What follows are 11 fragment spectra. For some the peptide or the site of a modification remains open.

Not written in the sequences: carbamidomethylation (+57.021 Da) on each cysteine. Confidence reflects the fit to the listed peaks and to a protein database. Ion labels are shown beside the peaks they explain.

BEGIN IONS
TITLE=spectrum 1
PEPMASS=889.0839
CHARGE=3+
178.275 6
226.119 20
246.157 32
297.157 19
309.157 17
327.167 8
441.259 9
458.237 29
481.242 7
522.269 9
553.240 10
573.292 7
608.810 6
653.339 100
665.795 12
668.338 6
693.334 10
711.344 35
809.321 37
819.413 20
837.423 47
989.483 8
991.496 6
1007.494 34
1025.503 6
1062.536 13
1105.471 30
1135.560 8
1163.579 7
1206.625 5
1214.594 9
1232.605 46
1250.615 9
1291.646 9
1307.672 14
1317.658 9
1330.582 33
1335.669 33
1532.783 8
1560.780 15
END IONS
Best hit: unassigned

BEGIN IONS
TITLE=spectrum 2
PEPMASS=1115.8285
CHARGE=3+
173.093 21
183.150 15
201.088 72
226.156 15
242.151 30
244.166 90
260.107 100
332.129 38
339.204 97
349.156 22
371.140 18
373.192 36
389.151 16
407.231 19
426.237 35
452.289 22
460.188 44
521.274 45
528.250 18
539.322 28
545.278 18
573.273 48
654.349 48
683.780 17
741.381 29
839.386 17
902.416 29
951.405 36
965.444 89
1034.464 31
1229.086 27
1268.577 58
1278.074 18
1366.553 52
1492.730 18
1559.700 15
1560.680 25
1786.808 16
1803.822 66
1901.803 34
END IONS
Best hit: no reliable match

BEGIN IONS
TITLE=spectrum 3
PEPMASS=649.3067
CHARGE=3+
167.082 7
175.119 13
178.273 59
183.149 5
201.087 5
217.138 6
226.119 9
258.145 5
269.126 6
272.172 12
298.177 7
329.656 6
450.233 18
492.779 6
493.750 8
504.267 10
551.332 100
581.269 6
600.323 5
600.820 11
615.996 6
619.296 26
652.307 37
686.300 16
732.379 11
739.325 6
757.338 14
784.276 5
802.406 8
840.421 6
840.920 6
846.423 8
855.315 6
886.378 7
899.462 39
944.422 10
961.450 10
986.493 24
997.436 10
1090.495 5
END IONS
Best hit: unidentified

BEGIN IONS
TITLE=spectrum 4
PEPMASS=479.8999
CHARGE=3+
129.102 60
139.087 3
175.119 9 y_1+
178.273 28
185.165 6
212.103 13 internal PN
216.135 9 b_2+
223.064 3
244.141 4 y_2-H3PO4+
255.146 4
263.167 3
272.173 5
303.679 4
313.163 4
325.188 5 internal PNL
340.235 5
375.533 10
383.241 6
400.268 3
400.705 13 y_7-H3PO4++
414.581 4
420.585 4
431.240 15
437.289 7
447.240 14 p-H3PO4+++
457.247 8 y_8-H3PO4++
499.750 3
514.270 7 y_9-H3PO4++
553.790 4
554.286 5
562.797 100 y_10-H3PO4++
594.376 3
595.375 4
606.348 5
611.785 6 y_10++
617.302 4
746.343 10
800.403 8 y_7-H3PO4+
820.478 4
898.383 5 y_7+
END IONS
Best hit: SKPNLPSESRS(ph)R (0.50); else SKPNLPSES(ph)RSR (0.35); else SKPNLPS(ph)ESRSR (0.15)

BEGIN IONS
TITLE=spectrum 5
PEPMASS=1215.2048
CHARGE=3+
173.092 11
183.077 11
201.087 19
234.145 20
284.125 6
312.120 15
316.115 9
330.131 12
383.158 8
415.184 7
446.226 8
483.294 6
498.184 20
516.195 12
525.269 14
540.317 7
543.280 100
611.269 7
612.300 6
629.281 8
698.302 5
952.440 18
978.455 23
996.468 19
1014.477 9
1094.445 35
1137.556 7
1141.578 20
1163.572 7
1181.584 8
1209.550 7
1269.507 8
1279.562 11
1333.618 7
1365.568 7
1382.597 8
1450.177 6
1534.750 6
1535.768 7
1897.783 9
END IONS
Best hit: no reliable match

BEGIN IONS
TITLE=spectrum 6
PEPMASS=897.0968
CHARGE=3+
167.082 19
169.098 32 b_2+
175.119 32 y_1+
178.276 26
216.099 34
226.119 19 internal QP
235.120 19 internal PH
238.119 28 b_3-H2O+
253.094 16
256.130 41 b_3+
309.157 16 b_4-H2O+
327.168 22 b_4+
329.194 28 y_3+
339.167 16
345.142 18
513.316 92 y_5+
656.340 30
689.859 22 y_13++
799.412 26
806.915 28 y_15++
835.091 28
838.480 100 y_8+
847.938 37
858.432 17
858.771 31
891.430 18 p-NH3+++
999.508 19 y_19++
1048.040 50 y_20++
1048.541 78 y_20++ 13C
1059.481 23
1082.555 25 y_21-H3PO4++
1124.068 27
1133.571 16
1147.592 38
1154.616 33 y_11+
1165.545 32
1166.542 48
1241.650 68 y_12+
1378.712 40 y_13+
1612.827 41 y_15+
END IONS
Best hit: APSATS(ph)PSGQLPHHSSTQPLDLAPGR (0.98)
Chemical formula: C111H178N35O41P
Intensity explained: 64%

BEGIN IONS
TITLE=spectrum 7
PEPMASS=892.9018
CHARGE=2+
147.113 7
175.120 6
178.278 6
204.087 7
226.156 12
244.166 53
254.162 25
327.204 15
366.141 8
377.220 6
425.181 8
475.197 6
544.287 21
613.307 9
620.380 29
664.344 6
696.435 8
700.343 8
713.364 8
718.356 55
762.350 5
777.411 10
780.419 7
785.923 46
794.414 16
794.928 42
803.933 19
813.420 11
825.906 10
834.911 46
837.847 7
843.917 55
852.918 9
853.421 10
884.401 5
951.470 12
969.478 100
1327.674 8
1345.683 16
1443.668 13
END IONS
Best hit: no confident match

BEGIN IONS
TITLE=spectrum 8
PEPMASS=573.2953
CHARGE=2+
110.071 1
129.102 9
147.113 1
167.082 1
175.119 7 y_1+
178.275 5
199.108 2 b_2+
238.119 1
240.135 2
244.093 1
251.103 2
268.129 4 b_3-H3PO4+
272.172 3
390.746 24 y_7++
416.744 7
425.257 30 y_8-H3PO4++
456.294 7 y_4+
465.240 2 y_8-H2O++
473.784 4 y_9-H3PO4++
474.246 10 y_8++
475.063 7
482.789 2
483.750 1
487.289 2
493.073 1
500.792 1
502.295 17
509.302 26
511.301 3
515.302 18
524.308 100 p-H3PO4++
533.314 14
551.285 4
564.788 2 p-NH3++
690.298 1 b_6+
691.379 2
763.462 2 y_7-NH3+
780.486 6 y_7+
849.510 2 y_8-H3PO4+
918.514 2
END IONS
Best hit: TPS(ph)PARPALR (0.99)
Chemical formula: C46H81N16O16P
Intensity explained: 60%

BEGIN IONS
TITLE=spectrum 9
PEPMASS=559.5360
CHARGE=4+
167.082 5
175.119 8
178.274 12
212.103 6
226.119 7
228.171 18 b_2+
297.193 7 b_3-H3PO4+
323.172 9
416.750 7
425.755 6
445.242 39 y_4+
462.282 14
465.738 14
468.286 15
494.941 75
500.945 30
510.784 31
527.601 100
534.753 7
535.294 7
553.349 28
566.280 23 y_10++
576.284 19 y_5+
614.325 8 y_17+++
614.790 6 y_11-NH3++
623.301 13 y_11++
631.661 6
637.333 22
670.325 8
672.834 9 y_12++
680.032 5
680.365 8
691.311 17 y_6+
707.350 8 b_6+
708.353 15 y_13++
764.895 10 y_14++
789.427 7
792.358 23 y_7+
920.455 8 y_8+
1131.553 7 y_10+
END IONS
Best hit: VKS(ph)PSKLAVNPNKTDMPSNK (0.95)
Chemical formula: C92H160N27O33PS
Intensity explained: 35%

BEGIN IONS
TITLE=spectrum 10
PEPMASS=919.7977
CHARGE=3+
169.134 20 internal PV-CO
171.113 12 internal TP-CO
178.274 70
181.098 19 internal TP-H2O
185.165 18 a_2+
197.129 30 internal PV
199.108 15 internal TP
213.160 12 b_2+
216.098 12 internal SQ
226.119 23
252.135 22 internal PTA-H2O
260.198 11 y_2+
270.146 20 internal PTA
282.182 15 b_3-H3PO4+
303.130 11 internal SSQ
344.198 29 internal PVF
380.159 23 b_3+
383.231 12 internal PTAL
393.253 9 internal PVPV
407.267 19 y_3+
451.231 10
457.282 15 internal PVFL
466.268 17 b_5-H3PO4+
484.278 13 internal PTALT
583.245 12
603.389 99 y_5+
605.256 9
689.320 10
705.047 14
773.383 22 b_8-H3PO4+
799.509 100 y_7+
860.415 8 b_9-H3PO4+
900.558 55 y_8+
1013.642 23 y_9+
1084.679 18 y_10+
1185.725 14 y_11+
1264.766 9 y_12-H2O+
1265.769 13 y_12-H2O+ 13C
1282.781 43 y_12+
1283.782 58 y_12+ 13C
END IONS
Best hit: VIS(ph)PSSGYSSQSNTPTALTPVPVFLK (0.85); else something else (0.15)
Chemical formula: C121H194N29O42P
Intensity explained: 85%

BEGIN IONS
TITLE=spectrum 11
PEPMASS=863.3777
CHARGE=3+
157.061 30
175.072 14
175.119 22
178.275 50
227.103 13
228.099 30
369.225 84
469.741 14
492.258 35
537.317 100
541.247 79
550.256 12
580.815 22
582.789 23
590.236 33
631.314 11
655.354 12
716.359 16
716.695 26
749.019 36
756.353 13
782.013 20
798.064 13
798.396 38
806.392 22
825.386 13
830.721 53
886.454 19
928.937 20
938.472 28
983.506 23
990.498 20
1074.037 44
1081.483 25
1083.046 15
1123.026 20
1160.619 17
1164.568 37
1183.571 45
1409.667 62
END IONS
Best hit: no reliable match

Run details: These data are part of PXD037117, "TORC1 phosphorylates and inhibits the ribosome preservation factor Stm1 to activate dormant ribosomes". The study covers Saccharomyces cerevisiae and Homo sapiens. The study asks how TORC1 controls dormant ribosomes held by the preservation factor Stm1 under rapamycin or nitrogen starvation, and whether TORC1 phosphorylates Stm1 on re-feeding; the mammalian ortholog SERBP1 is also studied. The instrument was Orbitrap Fusion Lumos.